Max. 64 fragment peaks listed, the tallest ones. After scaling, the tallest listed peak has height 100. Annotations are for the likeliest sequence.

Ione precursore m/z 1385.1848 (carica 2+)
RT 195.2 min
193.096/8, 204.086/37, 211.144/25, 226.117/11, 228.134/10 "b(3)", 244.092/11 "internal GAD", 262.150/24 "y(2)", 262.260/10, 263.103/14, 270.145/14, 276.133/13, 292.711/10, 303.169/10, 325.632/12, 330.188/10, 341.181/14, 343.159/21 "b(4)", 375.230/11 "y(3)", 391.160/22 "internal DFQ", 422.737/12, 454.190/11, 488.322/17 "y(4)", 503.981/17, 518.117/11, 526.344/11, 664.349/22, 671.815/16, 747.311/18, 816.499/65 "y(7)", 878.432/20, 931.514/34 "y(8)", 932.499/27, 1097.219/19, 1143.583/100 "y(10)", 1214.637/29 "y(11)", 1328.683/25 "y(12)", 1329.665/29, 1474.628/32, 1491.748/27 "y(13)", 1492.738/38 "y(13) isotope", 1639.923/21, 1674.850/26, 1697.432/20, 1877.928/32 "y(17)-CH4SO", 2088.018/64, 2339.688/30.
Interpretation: VGADFQPIGFM[Oxidation]VYNAPDDLNTLLSR, probable
Error: +2.6 ppm | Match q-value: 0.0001 | Precursor neutral mass: 2768.355 Da

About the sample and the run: Organism: Schistosoma mansoni. The sample: material: male head; time: adult, 45 days after mouse infection; sex: male. The peptides result from digestion with trypsin.